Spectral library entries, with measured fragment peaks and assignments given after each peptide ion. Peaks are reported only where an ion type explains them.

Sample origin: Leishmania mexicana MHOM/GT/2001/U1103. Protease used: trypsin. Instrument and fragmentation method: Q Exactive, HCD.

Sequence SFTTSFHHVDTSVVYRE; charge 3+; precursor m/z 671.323
207.113=1.00 "a2"
1067.535=0.27 "y9"
1204.595=0.26 "y10"
968.468=0.24 "y8"
853.441=0.23 "y7"
235.108=0.15 "b2"
566.295=0.13 "y4"
467.221=0.06 "y3"
275.123=0.06 "internal HH"
237.134=0.05 "internal HV"
209.138=0.05 "internal HV-CO"
287.135=0.04 "y2-NH3"
1341.652=0.04 "y11"
372.164=0.03 "internal SFH"
318.143=0.03 "b3-H2O"
665.356=0.03 "y5"
285.133=0.02 "internal FH"
Posterior probability: 99%

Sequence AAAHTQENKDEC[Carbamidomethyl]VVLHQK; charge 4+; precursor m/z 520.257
676.341=1.00 "y11-H2O²⁺"
412.231=0.66 "y3"
525.314=0.62 "y4"
258.144=0.48 "y2-NH3"
823.374=0.46 "b8"
624.383=0.43 "y5"
257.160=0.38 "y2-H2O"
275.172=0.31 "y2"
350.218=0.25 "internal VLH"
379.207=0.23 "internal LHQ"
351.179=0.18 "b4"
709.323=0.16 "b7"
323.183=0.14 "a4"
452.224=0.13 "b5"
280.140=0.13 "internal AAH"
723.451=0.13 "y6"
580.277=0.12 "b6"
598.267=0.10 "b11²⁺"
622.312=0.10 "y15³⁺"
Posterior probability: 99%

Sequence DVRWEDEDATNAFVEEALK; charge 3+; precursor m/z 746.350
1045.421=1.00 "b8"
801.350=0.64 "b6"
688.389=0.48 "y6"
835.459=0.43 "y7"
187.108=0.41 "a2"
930.398=0.38 "b7"
589.317=0.37 "y5"
686.325=0.36 "b5"
1116.455=0.31 "b9"
906.494=0.25 "y8"
201.123=0.23 "internal VE-CO"
330.129=0.22 "internal EEA"
460.275=0.20 "y4"
331.234=0.19 "y3"
371.203=0.19 "b3"
1020.536=0.18 "y9"
260.197=0.17 "y2"
358.162=0.16 "internal VEE"
229.117=0.16 "internal VE"
1199.492=0.16 "b10-H2O"
245.076=0.15 "internal ED"
571.307=0.14 "y5-H2O"
429.198=0.14 "internal VEEA"
216.098=0.13 "internal TN"
186.088=0.12 "internal NA"
219.150=0.12 "internal FV-CO"
587.257=0.11 "internal RWED"
217.081=0.10 "internal ED-CO"
287.135=0.10 "internal ATN"
333.156=0.10 "internal NAF"
259.092=0.09 "internal EE"
247.144=0.08 "internal FV"
312.119=0.07 "internal EEA-H2O"
557.283=0.07 "b4"
442.265=0.07 "y4-H2O"
Posterior probability: 99%